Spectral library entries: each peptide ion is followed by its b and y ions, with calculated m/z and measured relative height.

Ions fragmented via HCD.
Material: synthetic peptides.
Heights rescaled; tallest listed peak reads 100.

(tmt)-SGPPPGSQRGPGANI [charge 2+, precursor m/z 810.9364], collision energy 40
x = 246.145, height = 6, id = y2; x = 317.202, height = 63, id = b1; x = 374.224, height = 100, id = b2; x = 471.276, height = 44, id = b3; x = 527.275, height = 5, id = y11^2+;
x = 528.278, height = 9, id = y6; x = 547.301, height = 22, id = b9^2+; x = 568.329, height = 5, id = b4; x = 575.812, height = 19, id = b10^2+; x = 624.338, height = 7, id = b11^2+;
x = 652.839, height = 6, id = y14^2+; x = 684.379, height = 7, id = y7; x = 688.368, height = 8, id = b13^2+; x = 722.403, height = 16, id = b6; x = 745.389, height = 18, id = b14^2+;
x = 809.435, height = 14, id = b7; x = 812.437, height = 7, id = y8; x = 899.469, height = 7, id = y9; x = 937.494, height = 15, id = b8; x = 956.491, height = 9, id = y10;
x = 1053.544, height = 48, id = y11; x = 1150.596, height = 62, id = y12; x = 1247.649, height = 42, id = y13; x = 1304.671, height = 37, id = y14

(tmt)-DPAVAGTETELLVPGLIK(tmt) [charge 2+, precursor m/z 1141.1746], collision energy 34
x = 345.197, height = 44, id = b1; x = 376.276, height = 29, id = y1; x = 442.250, height = 3, id = b2; x = 489.360, height = 12, id = y2; x = 513.287, height = 18, id = b3;
x = 602.444, height = 3, id = y3; x = 612.355, height = 27, id = b4; x = 659.465, height = 3, id = y4; x = 683.393, height = 16, id = b5; x = 740.414, height = 6, id = b6;
x = 756.518, height = 100, id = y5; x = 841.462, height = 5, id = b7; x = 855.586, height = 13, id = y6; x = 968.671, height = 5, id = y7; x = 970.504, height = 7, id = b8;
x = 1071.552, height = 3, id = b9; x = 1081.755, height = 3, id = y8; x = 1200.595, height = 11, id = b10; x = 1210.797, height = 1, id = y9; x = 1311.845, height = 2, id = y10;
x = 1313.679, height = 11, id = b11; x = 1426.763, height = 12, id = b12; x = 1440.887, height = 1, id = y11; x = 1525.831, height = 10, id = b13; x = 1598.957, height = 2, id = y13;
x = 1669.994, height = 2, id = y14

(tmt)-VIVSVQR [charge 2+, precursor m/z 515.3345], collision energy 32
x = 175.119, height = 100, id = y1; x = 303.178, height = 5, id = y2; x = 329.239, height = 61, id = b1; x = 402.246, height = 4, id = y3; x = 442.323, height = 41, id = b2;
x = 489.278, height = 15, id = y4; x = 541.391, height = 46, id = b3; x = 588.346, height = 30, id = y5; x = 628.423, height = 81, id = b4; x = 701.430, height = 88, id = y6;
x = 727.492, height = 53, id = b5; x = 855.550, height = 45, id = b6

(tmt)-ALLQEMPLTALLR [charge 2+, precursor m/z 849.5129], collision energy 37
x = 175.119, height = 59, id = y1; x = 288.203, height = 7, id = y2; x = 301.207, height = 99, id = b1; x = 401.287, height = 7, id = y3; x = 414.291, height = 100, id = b2;
x = 472.324, height = 9, id = y4; x = 527.375, height = 61, id = b3; x = 573.372, height = 7, id = y5; x = 655.434, height = 39, id = b4; x = 686.456, height = 3, id = y6;
x = 783.509, height = 53, id = y7; x = 784.477, height = 90, id = b5; x = 914.549, height = 50, id = y8; x = 915.517, height = 100, id = b6; x = 1012.570, height = 3, id = b7;
x = 1043.592, height = 35, id = y9; x = 1125.654, height = 9, id = b8; x = 1171.650, height = 52, id = y10; x = 1226.702, height = 6, id = b9; x = 1284.734, height = 48, id = y11;
x = 1297.739, height = 8, id = b10; x = 1397.818, height = 35, id = y12; x = 1410.823, height = 7, id = b11; x = 1523.907, height = 8, id = b12

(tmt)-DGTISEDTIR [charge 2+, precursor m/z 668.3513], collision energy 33
x = 175.119, height = 70, id = y1; x = 288.203, height = 6, id = y2; x = 345.197, height = 52, id = b1; x = 389.251, height = 100, id = y3; x = 503.266, height = 21, id = b3;
x = 504.278, height = 28, id = y4; x = 616.350, height = 27, id = b4; x = 633.320, height = 3, id = y5; x = 703.382, height = 18, id = b5; x = 720.352, height = 16, id = y6;
x = 832.425, height = 30, id = b6; x = 833.436, height = 12, id = y7; x = 947.452, height = 96, id = b7; x = 991.505, height = 65, id = y9; x = 1048.500, height = 26, id = b8;
x = 1161.584, height = 21, id = b9

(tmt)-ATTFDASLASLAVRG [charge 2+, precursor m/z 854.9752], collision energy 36
x = 232.140, height = 8, id = y2; x = 301.207, height = 51, id = b1; x = 331.209, height = 6, id = y3; x = 402.246, height = 34, id = y4; x = 503.303, height = 21, id = b3;
x = 515.330, height = 6, id = y5; x = 602.362, height = 9, id = y6; x = 650.371, height = 10, id = b4; x = 673.399, height = 10, id = y7; x = 765.398, height = 68, id = b5;
x = 786.483, height = 8, id = y8; x = 817.459, height = 13, id = b14^2+; x = 836.435, height = 19, id = b6; x = 873.515, height = 17, id = y9; x = 923.467, height = 28, id = b7;
x = 944.552, height = 100, id = y10; x = 1036.551, height = 10, id = b8; x = 1059.579, height = 19, id = y11; x = 1107.588, height = 8, id = b9; x = 1194.620, height = 11, id = b10;
x = 1206.648, height = 18, id = y12; x = 1307.695, height = 18, id = y13; x = 1378.742, height = 4, id = b12; x = 1408.743, height = 26, id = y14

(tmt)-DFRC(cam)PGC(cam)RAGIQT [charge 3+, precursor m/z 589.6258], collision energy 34
x = 120.066, height = 24, id = y1; x = 248.124, height = 8, id = y2; x = 324.687, height = 47, id = b3^2+; x = 345.197, height = 100, id = b1; x = 404.702, height = 20, id = b4^2+;
x = 480.240, height = 2, id = y9^2+; x = 481.739, height = 7, id = b6^2+; x = 492.266, height = 9, id = b2; x = 561.755, height = 7, id = b7^2+; x = 638.306, height = 7, id = y11^2+;
x = 639.805, height = 2, id = b8^2+; x = 648.367, height = 12, id = b3; x = 703.835, height = 4, id = b10^2+; x = 711.840, height = 84, id = y12^2+; x = 760.377, height = 7, id = b11^2+;
x = 824.406, height = 1, id = b12^2+; x = 862.420, height = 2, id = y8; x = 959.473, height = 17, id = y9; x = 1119.503, height = 5, id = y10

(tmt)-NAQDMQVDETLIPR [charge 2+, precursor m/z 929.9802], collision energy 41
x = 175.119, height = 52, id = y1; x = 272.172, height = 68, id = y2; x = 344.213, height = 59, id = b1; x = 385.256, height = 12, id = y3; x = 415.250, height = 31, id = b2;
x = 498.340, height = 7, id = y4; x = 543.309, height = 24, id = b3; x = 599.388, height = 24, id = y5; x = 658.336, height = 100, id = b4; x = 728.430, height = 51, id = y6;
x = 789.376, height = 31, id = b5; x = 843.457, height = 8, id = y7; x = 917.435, height = 37, id = b6; x = 942.525, height = 5, id = y8; x = 1016.503, height = 9, id = b7;
x = 1070.584, height = 3, id = y9; x = 1131.530, height = 13, id = b8; x = 1201.625, height = 16, id = y10; x = 1260.573, height = 5, id = b9; x = 1316.651, height = 4, id = y11;
x = 1361.620, height = 3, id = b10; x = 1444.710, height = 1, id = y12; x = 1515.747, height = 3, id = y13; x = 1684.841, height = 2, id = b13

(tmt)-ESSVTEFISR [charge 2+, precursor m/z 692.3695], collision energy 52
x = 175.119, height = 100, id = y1; x = 262.151, height = 26, id = y2; x = 359.213, height = 55, id = b1; x = 375.235, height = 6, id = y3; x = 446.245, height = 31, id = b2;
x = 522.303, height = 13, id = y4; x = 533.277, height = 76, id = b3; x = 632.345, height = 30, id = b4; x = 651.346, height = 2, id = y5; x = 733.393, height = 19, id = b5;
x = 752.394, height = 1, id = y6; x = 862.436, height = 10, id = b6

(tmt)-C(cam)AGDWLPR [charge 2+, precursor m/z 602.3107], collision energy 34
x = 175.119, height = 12, id = y1; x = 272.172, height = 20, id = y2; x = 385.256, height = 4, id = y3; x = 390.201, height = 12, id = b1; x = 461.238, height = 5, id = b2;
x = 518.259, height = 3, id = b3; x = 571.335, height = 98, id = y4; x = 633.286, height = 100, id = b4; x = 743.383, height = 3, id = y6; x = 814.421, height = 7, id = y7;
x = 819.366, height = 22, id = b5; x = 932.450, height = 16, id = b6

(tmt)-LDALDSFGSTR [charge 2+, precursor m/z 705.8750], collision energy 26
x = 175.119, height = 14, id = y1; x = 276.167, height = 2, id = y2; x = 343.254, height = 20, id = b1; x = 363.199, height = 1, id = y3; x = 420.220, height = 2, id = y4;
x = 458.281, height = 47, id = b2; x = 529.318, height = 8, id = b3; x = 567.289, height = 3, id = y5; x = 642.402, height = 8, id = b4; x = 654.321, height = 100, id = y6;
x = 757.429, height = 94, id = b5; x = 769.348, height = 8, id = y7; x = 844.461, height = 10, id = b6; x = 882.432, height = 6, id = y8; x = 953.469, height = 42, id = y9;
x = 991.530, height = 7, id = b7; x = 1048.551, height = 7, id = b8; x = 1068.496, height = 23, id = y10; x = 1135.583, height = 7, id = b9; x = 1236.631, height = 6, id = b10

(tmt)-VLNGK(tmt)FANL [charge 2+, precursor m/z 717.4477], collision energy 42
x = 246.145, height = 3, id = y2; x = 329.239, height = 100, id = b1; x = 442.323, height = 41, id = b2; x = 485.826, height = 24, id = b5^2+; x = 556.366, height = 31, id = b3;
x = 559.360, height = 20, id = b6^2+; x = 594.879, height = 12, id = b7^2+; x = 613.387, height = 14, id = b4; x = 651.900, height = 13, id = b8^2+; x = 821.508, height = 6, id = y5;
x = 878.530, height = 14, id = y6; x = 970.645, height = 1, id = b5; x = 992.573, height = 16, id = y7; x = 1105.657, height = 14, id = y8